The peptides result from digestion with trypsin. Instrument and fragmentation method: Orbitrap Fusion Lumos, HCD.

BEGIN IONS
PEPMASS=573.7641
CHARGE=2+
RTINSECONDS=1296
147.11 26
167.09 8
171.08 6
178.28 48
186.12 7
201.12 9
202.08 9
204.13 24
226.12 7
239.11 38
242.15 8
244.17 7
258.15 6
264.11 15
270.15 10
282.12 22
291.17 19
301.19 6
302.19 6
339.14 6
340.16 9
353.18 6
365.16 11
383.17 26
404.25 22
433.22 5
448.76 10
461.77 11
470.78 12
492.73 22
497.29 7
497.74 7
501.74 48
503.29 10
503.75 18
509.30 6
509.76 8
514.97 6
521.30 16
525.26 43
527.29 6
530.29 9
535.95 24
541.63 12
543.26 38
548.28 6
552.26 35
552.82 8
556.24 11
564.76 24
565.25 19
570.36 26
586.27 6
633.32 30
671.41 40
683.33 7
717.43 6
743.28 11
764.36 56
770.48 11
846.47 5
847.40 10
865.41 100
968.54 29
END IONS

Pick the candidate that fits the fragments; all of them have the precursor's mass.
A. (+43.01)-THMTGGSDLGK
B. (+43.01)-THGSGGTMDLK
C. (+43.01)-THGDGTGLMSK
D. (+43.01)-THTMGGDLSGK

D - (+43.01)-THTMGGDLSGK. The b and y ions that match come to 6 for A, 5 for B, 5 for C and 11 for D.

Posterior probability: 0.85
Fragment matches:
147.11 y1
186.12 y2-H2O
201.12 LS internal
204.13 y2
239.11 HT internal
258.15 LSG internal
264.11 b2-H2O
282.12 b2
291.17 y3
365.16 b3-H2O
383.17 b3
404.25 y4
492.73 y10-H2O 2+
501.74 y10 2+
564.76 precursor-H2O 2+
565.25 precursor-NH3 2+
633.32 y7
743.28 b7
764.36 y8
847.40 y9-H2O
865.41 y9